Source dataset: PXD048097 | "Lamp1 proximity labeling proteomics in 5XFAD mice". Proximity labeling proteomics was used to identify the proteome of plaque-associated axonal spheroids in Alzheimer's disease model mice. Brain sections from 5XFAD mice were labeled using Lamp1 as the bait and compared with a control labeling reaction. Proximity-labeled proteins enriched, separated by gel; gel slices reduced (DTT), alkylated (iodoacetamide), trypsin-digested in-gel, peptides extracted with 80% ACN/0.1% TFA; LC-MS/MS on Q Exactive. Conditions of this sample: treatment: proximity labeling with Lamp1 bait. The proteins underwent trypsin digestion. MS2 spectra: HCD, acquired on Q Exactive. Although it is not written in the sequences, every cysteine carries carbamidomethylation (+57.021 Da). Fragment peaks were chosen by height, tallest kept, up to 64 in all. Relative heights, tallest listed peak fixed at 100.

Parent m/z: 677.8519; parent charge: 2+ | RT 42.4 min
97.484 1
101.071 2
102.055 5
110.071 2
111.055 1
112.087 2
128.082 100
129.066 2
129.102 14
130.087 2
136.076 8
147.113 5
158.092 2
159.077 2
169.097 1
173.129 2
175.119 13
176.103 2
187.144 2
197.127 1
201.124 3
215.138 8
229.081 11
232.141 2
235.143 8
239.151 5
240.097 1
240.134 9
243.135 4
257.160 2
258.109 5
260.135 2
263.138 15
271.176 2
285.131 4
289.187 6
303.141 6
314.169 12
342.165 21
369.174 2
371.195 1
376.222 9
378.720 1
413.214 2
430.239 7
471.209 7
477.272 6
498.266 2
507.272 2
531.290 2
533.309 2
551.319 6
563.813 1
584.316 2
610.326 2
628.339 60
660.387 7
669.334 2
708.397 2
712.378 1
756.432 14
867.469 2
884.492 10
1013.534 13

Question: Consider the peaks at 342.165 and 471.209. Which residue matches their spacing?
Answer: Difference 129.044, in line with glutamate (E) (residue mass 129.043).

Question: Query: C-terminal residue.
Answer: R, arginine.

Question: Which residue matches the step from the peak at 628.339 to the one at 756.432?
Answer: gap=128.093; residue=lysine (K); residue mass=128.095

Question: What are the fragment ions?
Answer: 175.119 [y(1)], 430.239 [y(4)], 531.290 [y(5)], 628.339 [y(6)], 756.432 [y(7)], 378.720 [y(7) 2+], 884.492 [y(8)], 1013.534 [y(9)], 507.272 [y(9) 2+], 563.813 [y(10) 2+], 229.081 [b(2)], 342.165 [b(3)], 471.209 [b(4)], 158.092 [y(1)-NH3], 413.214 [y(4)-NH3], 610.326 [y(6)-H2O], 867.469 [y(8)-NH3], 498.266 [y(9)-H2O 2+], 314.169 [a(3)], 669.334 [precursor-NH3 2+], 159.077 [int(AS)], 169.097 [int(PA)], 215.138 [int(EI-CO)], 240.097 [int(EQ-H2O)], 243.135 [int(EI)], 257.160 [int(QK)], 258.109 [int(EQ)], 101.071 [immonium Q], 102.055 [immonium E], 112.087 [immonium R-NH3]

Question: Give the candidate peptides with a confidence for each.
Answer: [Acetyl]-GEIEQKPTPASR
Match confidence: 0.99